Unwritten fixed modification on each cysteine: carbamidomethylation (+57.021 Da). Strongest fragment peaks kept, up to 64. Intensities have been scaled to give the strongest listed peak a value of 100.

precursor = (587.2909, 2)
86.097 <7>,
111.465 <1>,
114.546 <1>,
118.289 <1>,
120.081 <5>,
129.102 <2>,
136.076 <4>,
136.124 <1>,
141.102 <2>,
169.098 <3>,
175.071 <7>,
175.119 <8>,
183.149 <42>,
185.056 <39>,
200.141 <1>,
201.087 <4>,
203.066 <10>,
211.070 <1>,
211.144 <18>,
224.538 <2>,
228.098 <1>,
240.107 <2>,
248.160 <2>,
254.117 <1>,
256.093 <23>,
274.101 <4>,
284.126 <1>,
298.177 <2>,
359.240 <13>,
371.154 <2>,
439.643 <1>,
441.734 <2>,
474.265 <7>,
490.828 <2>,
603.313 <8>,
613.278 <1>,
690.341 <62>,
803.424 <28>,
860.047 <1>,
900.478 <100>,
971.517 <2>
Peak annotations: 86.10 is L/I immonium; 141.10 is internal AP-CO; 169.10 is internal AP; 175.07 is a2; 175.12 is y1; 183.15 is internal PL-CO; 185.06 is b2-H2O; 203.07 is b2; 211.14 is internal PL; 256.09 is b3-H2O; 274.10 is b3; 298.18 is internal PLS; 359.24 is y3; 371.15 is b4; 441.73 is y8-H2O 2+; 474.27 is y4; 603.31 is y5; 613.28 is internal PLSEDA; 690.34 is y6; 803.42 is y7; 900.48 is y8; 971.52 is y9
What it could be:
1. DSAPLSEDALR, secure
Calculated mass: 1172.5673 Da
Cleavages seen: 8 of 10
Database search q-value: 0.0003
Protein: MGS-like domain-containing protein (BJF96_g4752, A0A2J8CVR0)
Protein positions: 407-417
Species: Verticillium dahliae
Neutral mass: 1172.567 Da

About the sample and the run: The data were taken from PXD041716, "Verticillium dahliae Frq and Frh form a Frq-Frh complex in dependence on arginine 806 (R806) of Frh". Source organism: Verticillium dahliae JR2. The sample: strain: JR2; material: mycelium; medium: simulated xylem medium; time: 2 days; extract: GFP pull-down eluate. Protease: trypsin. Data were collected on Q Exactive HF. Charge deconvolution was applied to those fragments whose charge was readable.